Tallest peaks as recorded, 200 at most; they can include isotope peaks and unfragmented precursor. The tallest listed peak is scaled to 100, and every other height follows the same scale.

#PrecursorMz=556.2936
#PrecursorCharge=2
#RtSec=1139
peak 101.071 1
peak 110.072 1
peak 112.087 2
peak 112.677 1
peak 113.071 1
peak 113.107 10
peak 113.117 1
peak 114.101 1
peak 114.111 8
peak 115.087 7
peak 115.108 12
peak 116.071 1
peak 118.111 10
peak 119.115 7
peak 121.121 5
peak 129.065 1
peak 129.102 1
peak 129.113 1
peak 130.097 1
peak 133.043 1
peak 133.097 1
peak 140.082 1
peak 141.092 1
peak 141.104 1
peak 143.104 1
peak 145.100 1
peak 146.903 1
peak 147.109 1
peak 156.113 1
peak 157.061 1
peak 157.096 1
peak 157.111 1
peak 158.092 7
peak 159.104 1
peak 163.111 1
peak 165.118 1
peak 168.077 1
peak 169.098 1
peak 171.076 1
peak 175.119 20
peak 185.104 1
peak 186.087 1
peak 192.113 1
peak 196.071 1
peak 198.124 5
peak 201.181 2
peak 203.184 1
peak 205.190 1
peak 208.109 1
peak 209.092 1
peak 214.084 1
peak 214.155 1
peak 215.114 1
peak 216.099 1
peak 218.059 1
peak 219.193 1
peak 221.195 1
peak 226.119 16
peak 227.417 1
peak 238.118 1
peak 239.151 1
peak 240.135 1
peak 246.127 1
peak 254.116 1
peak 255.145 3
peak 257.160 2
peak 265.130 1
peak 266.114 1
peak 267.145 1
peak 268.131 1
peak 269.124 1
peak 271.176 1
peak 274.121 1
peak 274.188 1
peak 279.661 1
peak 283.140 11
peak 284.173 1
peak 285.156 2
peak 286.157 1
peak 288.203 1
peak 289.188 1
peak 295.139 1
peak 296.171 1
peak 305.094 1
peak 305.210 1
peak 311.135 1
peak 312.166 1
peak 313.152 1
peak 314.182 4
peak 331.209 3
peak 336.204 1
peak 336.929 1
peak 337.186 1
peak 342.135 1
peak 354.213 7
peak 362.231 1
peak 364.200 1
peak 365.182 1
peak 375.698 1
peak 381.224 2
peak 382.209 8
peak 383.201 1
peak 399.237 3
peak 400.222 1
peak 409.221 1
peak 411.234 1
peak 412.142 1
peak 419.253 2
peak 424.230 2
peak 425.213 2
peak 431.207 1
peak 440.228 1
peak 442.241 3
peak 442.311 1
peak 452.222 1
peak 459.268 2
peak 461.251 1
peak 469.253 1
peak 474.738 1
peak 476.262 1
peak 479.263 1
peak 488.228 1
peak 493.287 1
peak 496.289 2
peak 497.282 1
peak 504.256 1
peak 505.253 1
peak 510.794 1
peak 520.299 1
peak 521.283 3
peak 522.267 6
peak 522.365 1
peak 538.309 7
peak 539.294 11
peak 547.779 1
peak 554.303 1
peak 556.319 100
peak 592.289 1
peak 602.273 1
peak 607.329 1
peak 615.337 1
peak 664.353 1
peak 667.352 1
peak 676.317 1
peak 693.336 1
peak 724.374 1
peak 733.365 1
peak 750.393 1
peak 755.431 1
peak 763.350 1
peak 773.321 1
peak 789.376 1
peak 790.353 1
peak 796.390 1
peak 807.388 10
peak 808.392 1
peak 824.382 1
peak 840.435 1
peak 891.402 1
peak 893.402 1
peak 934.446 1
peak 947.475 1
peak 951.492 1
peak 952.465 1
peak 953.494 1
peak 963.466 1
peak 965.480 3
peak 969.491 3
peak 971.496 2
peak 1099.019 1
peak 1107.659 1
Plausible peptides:
1. [+304.2054]-NTSGC[+57.0215]LR (confident, 98%)
Mods: an iTRAQ 8-plex tag on the N-terminus and carbamidomethylation on C5; Theoretical neutral mass: 1110.5758 Da; Precursor mass error: -2.9 ppm; Backbone bonds with an ion: 6 of 6; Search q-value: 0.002; Observed mass: 1110.573 Da; Stretches of unproven order: none
Interpreted peaks: 112.09 immonium R-NH3, 113.11 tag reporter, 113.12 tag reporter, 114.10 tag reporter, 114.11 tag reporter, 115.11 tag reporter, 118.11 tag reporter, 119.12 tag reporter, 121.12 tag reporter, 129.11 immonium R, 133.04 immonium C(cam), 158.09 y1-NH3, 175.12 y1, 271.18 y2-NH3, 288.20 y2, 305.21 tag ion, 419.25 b1, 431.21 y3-NH3, 488.23 y4-NH3, 505.25 y4, 520.30 b2, 547.78 precursor-NH3++, 592.29 y5, 607.33 b3, 664.35 b4, 693.34 y6, 796.39 a5, 824.38 b5

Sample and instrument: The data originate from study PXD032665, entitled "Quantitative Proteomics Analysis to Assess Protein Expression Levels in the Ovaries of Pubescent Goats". The biological material was derived from Capra hircus. The sample: strain: Anhui white goat; material: ovary; itraq mix: prepubertal and pubertal ovaries. Protein digestion was performed with trypsin. Measurements were performed with Q Exactive HF as the instrument.